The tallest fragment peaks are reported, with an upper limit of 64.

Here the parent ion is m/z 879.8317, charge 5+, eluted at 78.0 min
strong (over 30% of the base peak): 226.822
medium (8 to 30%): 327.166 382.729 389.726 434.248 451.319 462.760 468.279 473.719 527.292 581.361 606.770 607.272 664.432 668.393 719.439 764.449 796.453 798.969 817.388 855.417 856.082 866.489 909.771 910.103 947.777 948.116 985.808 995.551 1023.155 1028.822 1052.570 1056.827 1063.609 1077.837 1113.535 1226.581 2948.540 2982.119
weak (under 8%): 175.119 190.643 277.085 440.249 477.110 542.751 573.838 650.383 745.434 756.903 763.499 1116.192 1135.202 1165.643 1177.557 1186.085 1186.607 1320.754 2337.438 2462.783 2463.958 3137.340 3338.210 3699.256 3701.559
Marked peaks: {"y1": 175.12, "y8²⁺": 473.72, "y10²⁺": 606.77, "y18³⁺": 817.39, "y21³⁺": 947.78, "b1": 468.28, "b2": 581.36, "b3": 668.39, "b4": 796.45, "b7": 995.55, "b8": 1052.57, "b9": 1165.64, "b3-H2O": 650.38, "y10²⁺ M+1": 607.27, "y21³⁺ M+1": 948.12}
Plausible peptides:
* [TMTpro]-YLSQAGAGLM[Oxidation]ELDYLPSDK[TMTpro]VYEDEHPNDDSSRR - 90%
PTMs: a TMTpro tag on the N-terminus, oxidation on M10 and a TMTpro tag on K19
Elemental formula: C177[13C]14H294N46[15N]4O66S
Monoisotopic mass: 4394.1258 Da
Intensity explained: 25%

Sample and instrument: Proteolytic enzyme: trypsin. MS used: Orbitrap Fusion Lumos.